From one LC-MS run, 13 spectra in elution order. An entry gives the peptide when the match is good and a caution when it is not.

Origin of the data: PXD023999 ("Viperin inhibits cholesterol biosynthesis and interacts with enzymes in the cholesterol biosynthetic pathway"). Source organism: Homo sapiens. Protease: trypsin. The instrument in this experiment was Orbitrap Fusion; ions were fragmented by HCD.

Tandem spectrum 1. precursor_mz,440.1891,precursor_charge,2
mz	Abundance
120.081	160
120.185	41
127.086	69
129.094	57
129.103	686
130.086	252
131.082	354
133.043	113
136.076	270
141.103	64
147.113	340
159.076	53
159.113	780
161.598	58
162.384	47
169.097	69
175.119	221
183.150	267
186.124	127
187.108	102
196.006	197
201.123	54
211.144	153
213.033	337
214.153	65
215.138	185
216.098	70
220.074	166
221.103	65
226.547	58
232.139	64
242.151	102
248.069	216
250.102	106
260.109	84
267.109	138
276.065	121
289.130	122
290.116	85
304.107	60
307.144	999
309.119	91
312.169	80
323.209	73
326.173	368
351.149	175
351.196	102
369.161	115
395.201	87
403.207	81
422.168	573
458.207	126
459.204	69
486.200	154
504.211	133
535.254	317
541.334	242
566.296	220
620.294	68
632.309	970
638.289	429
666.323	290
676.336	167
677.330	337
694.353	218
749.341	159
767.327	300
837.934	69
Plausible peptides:
1) SC[+57.0215]PLDC[+57.0215]K (secure, 98%)
Modifications: carbamidomethylation on C2 and carbamidomethylation on C6; Share of listed intensity explained: 40%
Assigned peaks:
y2 307.144
y5 632.309
y1-H2O 129.103
y3 422.168
internal PLD 326.173
y1 147.113
y4 535.254
y1-NH3 130.086
b2 248.069
a2 220.074
internal C[+57.0215]PLD 486.200
b4 458.207
y2-H2O 289.130
imm(C(cam)) 133.043
y2-NH3 290.116

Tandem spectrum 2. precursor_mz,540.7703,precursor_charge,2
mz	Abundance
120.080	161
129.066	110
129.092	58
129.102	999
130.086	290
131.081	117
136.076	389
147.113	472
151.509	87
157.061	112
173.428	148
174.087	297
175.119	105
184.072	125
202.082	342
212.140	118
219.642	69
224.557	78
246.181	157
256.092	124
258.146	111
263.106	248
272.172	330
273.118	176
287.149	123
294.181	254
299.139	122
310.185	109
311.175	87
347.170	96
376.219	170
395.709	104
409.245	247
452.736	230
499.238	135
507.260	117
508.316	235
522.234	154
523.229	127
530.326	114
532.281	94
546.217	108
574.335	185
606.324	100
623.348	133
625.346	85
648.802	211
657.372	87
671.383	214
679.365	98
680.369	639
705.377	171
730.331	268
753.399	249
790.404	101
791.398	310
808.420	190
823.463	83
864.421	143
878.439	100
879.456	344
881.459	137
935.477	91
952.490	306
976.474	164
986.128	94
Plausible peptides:
1) NSAQGN[+0.9840]VYVK (secure, 98%)
Modifications: deamidation on N6; Share of listed intensity explained: 44%
Assigned peaks:
y1-H2O 129.102
y6 680.369
y1 147.113
imm(Y) 136.076
y8 879.456
b2 202.082
y7-NH3 791.398
a2 174.087
y1-NH3 130.086
y3 409.245
y4 508.316
y7 808.420
b3 273.118
y2 246.181
y5 623.348
b2-H2O 184.072
b3-NH3 256.092

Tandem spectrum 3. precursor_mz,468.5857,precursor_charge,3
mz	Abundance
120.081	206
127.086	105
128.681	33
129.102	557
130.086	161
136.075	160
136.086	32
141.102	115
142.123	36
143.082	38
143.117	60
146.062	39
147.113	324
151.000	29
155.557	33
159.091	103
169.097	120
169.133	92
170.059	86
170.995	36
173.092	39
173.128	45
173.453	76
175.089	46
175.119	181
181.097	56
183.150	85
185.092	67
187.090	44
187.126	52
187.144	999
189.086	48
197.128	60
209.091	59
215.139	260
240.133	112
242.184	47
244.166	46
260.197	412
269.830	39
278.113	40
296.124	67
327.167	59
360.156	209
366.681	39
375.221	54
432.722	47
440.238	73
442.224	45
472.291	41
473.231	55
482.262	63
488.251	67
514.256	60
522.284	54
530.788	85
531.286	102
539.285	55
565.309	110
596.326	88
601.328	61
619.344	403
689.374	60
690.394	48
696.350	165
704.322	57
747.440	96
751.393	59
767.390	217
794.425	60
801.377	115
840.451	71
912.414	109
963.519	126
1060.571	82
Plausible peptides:
1) TLEPSEKPFDLK (secure, 99%)
Modifications: none; Share of listed intensity explained: 57%
Assigned peaks:
a2 187.144
y1-H2O 129.102
y2 260.197
y5 619.344
y1 147.113
b2 215.139
b7-H2O 767.390
internal PFD 360.156
imm(F) 120.081
y1-NH3 130.086
y8 963.519
y9++ M+1 531.286
y6 747.440
y9++ 530.788
y9 1060.571
internal KPFD 488.251
internal PS 185.092
y8++ 482.262
y5-H2O 601.328
b2-H2O 197.128
internal PSEKP 539.285
y3 375.221
b8-H2O++ 432.722

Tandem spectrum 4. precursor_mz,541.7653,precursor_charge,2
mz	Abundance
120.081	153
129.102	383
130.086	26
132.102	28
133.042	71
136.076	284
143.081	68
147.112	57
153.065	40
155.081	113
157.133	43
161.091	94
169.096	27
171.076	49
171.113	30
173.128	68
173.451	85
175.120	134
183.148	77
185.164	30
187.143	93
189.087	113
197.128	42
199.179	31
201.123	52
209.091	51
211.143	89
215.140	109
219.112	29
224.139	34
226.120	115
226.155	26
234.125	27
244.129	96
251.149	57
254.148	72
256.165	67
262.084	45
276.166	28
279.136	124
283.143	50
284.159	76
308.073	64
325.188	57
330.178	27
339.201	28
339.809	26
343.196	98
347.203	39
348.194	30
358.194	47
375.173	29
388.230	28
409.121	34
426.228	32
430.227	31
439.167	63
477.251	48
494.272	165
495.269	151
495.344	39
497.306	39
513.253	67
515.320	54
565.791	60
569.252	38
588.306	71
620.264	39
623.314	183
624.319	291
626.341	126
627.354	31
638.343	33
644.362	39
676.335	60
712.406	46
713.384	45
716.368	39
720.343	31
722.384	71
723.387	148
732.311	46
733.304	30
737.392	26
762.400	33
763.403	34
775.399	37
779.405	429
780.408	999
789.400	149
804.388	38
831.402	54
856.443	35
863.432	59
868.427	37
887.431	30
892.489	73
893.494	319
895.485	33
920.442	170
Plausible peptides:
1) DKVSLTC[+57.0215]M[+15.9949]I (favoured, 75%)
Assigned peaks:
b6-H2O 626.341
y2 279.136
b2-H2O 226.120
y2-CH4SO 215.140
b3 343.196
b2 244.129
imm(C(cam)) 133.042
y3 439.167
y6-CH4SO 676.335
b3-H2O 325.188
b6 644.362
b7 804.388
y7-CH4SO 775.399
b4 430.227
b8-CH4SO 887.431
y1 132.102

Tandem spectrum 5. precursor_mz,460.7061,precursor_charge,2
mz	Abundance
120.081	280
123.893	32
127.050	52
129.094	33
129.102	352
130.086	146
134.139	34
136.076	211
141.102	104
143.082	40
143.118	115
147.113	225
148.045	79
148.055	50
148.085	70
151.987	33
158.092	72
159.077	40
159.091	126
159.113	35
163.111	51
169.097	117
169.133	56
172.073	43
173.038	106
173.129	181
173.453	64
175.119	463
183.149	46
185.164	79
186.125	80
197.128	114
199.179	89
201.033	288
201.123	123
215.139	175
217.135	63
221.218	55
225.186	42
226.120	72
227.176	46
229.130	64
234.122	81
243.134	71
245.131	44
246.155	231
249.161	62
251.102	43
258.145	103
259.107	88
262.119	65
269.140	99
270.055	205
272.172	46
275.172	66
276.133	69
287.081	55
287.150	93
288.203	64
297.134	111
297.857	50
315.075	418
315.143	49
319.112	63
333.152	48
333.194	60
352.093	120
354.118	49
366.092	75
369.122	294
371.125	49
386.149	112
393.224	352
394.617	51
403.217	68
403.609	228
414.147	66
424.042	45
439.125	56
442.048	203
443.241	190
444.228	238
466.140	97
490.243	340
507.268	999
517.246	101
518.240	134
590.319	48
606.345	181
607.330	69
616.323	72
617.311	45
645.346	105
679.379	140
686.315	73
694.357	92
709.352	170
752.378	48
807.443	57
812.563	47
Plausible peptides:
1) C[+39.9949]GNVNFAR (favoured, 75%)
Assigned peaks:
y4 507.268
y1 175.119
b3 315.075
y3 393.224
y4-NH3 490.243
b2 201.033
imm(F) 120.081
y2 246.155
y5 606.345
a4 386.149
a2 173.038
y1-NH3 158.092
b4 414.147
y2-NH3 229.130
a3 287.081

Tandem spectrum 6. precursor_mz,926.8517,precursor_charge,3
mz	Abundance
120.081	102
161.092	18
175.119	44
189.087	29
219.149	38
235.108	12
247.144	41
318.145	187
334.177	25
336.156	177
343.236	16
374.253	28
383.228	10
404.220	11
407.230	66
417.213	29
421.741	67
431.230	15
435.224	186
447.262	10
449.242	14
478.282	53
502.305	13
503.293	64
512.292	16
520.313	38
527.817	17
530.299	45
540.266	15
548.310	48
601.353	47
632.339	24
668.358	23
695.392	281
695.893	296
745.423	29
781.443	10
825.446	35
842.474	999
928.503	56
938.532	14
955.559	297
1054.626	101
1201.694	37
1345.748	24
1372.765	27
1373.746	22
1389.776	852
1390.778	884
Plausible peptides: no confident match

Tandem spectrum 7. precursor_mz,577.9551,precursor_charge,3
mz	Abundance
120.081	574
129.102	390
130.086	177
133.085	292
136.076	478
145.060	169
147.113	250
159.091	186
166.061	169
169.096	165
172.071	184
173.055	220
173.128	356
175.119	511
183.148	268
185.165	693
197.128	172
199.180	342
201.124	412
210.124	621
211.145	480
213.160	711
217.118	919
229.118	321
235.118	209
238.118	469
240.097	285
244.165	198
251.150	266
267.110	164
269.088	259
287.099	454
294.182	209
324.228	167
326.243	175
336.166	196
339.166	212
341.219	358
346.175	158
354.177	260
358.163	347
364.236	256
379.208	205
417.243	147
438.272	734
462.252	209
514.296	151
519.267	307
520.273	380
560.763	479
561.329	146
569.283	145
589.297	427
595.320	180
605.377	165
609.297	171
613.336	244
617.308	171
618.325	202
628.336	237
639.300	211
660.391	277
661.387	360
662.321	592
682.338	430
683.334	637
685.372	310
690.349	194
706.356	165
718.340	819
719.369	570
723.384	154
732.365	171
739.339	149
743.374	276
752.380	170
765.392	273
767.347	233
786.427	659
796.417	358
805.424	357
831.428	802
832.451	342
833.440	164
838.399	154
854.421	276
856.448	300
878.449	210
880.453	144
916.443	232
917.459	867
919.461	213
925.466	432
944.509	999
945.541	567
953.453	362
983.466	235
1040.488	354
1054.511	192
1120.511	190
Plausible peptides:
1) DGNVLLHEMQIQHPT (probable, 90%)
Modifications: none; Share of listed intensity explained: 14%
Assigned peaks:
y2 217.118
y9++ 560.763
b3 287.099
y7 854.421
y3 354.177
b3-H2O 269.088
y8 983.466
b2 173.055
b8 878.449
y3-H2O 336.166
y9 1120.511
y5 595.320
y10++ 617.308
b7-NH3 732.365
a2 145.060
y6-NH3 706.356
y6 723.384

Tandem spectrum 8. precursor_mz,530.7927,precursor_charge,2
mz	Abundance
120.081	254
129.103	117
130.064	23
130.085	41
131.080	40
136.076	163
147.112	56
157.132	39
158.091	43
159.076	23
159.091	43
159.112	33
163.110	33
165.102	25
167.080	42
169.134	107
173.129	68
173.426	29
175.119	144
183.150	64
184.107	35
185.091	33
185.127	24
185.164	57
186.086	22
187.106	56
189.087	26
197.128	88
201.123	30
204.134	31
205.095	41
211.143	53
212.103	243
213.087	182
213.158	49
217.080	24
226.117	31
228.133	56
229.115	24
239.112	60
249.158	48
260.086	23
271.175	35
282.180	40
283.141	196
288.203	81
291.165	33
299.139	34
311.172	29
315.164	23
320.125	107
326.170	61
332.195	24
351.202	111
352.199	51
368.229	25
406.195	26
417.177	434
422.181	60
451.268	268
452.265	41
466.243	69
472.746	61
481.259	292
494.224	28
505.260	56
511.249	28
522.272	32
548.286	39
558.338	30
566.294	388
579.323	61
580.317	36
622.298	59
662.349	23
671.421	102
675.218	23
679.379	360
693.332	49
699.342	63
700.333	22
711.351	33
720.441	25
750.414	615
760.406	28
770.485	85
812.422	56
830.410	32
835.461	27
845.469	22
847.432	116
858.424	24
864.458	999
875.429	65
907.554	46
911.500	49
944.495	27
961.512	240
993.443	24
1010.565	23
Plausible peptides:
1) VPNALDYIR (secure, 99%)
Modifications: none; Share of listed intensity explained: 54%
Assigned peaks:
y7 864.458
y6 750.414
y4 566.294
y5 679.379
y8++ 481.259
y3 451.268
internal PN 212.103
y8 961.512
internal PNA 283.141
imm(Y) 136.076
y1 175.119
y7-NH3 847.432
a2 169.134
b2 197.128
y2 288.203
y8-NH3++ 472.746
y1-NH3 158.091
y4-H2O 548.286
internal AL-CO 157.132
internal PN-CO 184.107
y2-NH3 271.175
b3 311.172
internal PNALD 511.249
internal AL 185.127
y5-NH3 662.349
internal NA 186.086

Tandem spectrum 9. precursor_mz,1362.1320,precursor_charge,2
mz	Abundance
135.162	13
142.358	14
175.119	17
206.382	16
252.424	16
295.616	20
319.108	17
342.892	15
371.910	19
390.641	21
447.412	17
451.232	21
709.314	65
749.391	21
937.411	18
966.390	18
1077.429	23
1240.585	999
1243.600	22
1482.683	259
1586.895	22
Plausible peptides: unidentified

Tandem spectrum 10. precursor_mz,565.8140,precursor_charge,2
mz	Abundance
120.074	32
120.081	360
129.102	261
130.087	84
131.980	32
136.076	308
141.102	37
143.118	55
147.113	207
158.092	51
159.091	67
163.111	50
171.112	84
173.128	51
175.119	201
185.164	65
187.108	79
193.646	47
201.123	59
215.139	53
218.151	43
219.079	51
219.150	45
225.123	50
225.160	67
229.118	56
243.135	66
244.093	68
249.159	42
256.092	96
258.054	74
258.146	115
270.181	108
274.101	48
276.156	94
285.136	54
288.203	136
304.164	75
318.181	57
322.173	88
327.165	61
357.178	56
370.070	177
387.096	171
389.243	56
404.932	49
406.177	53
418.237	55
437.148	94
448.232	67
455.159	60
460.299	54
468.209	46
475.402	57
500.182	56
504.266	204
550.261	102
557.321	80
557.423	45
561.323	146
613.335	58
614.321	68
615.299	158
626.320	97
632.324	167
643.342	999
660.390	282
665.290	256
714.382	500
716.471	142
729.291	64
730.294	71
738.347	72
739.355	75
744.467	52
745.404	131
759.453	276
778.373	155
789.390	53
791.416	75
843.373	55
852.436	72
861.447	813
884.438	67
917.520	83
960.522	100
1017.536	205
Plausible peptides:
1) LGVFAPEELR (secure, 99%)
Modifications: none; Share of listed intensity explained: 38%
Assigned peaks:
y5 643.342
y7 861.447
b7 714.382
imm(F) 120.081
y9 1017.536
y1 175.119
y2 288.203
b3 270.181
y8 960.522
y5-NH3 626.320
y5++ 322.173
b2 171.112
internal GVF 304.164
internal VFA 318.181
a2 143.118
y1-NH3 158.092

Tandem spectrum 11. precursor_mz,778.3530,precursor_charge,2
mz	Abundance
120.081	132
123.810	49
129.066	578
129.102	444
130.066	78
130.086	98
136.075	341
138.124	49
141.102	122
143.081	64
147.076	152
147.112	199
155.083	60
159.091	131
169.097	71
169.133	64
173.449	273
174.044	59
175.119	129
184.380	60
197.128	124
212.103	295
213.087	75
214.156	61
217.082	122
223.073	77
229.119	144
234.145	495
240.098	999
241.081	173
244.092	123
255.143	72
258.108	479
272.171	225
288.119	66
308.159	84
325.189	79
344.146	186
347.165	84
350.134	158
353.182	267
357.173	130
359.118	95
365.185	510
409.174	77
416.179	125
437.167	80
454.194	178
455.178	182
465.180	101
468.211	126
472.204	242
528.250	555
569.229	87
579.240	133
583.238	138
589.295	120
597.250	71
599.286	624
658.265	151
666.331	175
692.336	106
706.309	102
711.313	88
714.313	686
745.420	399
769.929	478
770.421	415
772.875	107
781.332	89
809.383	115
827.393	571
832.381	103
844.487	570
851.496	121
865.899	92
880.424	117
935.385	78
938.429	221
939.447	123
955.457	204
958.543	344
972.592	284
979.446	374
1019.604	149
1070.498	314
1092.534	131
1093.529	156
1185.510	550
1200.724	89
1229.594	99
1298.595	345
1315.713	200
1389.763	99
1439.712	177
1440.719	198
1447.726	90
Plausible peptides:
1) EQLDN[+0.9840]QLDAYMSK (secure, 99%)
Modifications: deamidation on N5; Share of listed intensity explained: 46%
Assigned peaks:
b2-H2O 240.098
y6 714.313
y5 599.286
y7 827.393
y4 528.250
y10 1185.510
y3 365.185
y2 234.145
b2 258.108
y1-H2O 129.102
y11 1298.595
imm(Y) 136.075
b3-H2O 353.182
internal QLDN[+0.9840] 472.204
y8-NH3 938.429
y8 955.457
y1 147.112
internal LDN[+0.9840] 344.146
b2-NH3 241.081
internal DAY 350.134
internal LD 229.119
b5-H2O 583.238
b4-H2O 468.211
internal N[+0.9840]Q 244.092
y7-H2O 809.383
y1-NH3 130.086
internal DN[+0.9840]Q 359.118

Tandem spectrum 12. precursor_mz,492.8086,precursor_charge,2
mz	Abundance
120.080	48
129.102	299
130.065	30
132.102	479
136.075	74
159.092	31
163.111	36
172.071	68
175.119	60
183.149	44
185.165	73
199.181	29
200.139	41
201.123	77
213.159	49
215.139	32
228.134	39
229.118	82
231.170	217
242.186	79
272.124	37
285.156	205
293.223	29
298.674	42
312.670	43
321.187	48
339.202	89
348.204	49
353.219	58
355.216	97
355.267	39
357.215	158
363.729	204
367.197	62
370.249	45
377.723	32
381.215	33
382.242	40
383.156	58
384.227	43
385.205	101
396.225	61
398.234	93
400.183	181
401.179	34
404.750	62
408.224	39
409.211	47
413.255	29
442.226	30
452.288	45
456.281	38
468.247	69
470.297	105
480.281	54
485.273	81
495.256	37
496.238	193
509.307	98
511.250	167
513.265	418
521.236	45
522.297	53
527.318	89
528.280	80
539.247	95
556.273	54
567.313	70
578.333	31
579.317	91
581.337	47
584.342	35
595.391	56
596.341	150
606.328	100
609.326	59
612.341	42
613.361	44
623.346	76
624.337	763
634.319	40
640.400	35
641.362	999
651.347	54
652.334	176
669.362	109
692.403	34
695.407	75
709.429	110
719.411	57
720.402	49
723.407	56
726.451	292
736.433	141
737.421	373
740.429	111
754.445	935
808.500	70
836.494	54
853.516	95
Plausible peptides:
1) LKDLGNLVL (secure, 99%)
Modifications: none; Share of listed intensity explained: 54%
Assigned peaks:
b6 641.362
b7 754.445
b6-NH3 624.337
y1 132.102
b7-NH3 737.421
a7 726.451
y2 231.170
internal LGN 285.156
internal DLGN 400.183
b3 357.215
b7-H2O 736.433
b4 470.297
b5-H2O 509.307
b8 853.516
b3-H2O 339.202
b5 527.318
internal DL 229.118
b2 242.186
internal DL-CO 201.123
b6-H2O 623.346
internal GN 172.071
b8-NH3 836.494
y2-H2O 213.159
b6++ 321.187
b4-H2O 452.288
internal GNLV 384.227
b6-NH3++ 312.670
internal NL-CO 200.139
internal NL 228.134
b7++ 377.723

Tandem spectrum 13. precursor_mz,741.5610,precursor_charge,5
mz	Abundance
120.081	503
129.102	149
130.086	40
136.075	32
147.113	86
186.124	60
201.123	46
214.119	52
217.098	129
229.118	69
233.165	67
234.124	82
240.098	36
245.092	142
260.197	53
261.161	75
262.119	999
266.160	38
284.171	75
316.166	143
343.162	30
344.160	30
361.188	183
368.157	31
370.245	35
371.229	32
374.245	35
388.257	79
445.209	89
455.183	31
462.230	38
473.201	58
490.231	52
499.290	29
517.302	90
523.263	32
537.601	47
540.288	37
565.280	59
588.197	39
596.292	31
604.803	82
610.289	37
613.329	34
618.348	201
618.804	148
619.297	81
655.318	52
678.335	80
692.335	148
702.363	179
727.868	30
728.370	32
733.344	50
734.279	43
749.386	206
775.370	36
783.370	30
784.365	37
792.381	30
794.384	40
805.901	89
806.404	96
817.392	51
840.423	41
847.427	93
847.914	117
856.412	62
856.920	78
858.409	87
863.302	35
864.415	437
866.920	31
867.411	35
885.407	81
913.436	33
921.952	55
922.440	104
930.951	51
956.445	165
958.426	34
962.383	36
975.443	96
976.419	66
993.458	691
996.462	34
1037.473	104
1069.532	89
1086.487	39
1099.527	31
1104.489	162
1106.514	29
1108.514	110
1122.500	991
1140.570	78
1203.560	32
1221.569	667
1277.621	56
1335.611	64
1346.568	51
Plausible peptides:
1) KIDAFQHMQHFVQTMQQQAQHAIATEDQQHK at M+1 (secure, 99%)
Modifications: none; Share of listed intensity explained: 28%
Assigned peaks:
imm(F) 120.081
y8 956.445
y1-H2O 129.102
b10++ 618.804
b11++ 692.335
b14-NH3++ 847.914
y16-NH3++ 922.440
b13++ M+1 806.404
b14-H2O++ 847.427
y9 1069.532
b13++ 805.901
y15-NH3++ 858.409
y1 147.113
y7 885.407
y10 1140.570
b14++ M+1 856.920
y2 284.171
b14++ 856.412
y11 1277.621
b15++ 921.952
y5 655.318
y16++ 930.951
b12-NH3++ 733.344
b13+++ 537.601
b7 840.423
y14-NH3++ 794.384
y1-NH3 130.086
y2-H2O 266.160
y4 540.288
y6 784.365
b10-NH3++ 610.289
y7-H2O 867.411
y17++ 996.462
b15-NH3++ 913.436
y4-NH3 523.263
b9 1099.527
y15++ 866.920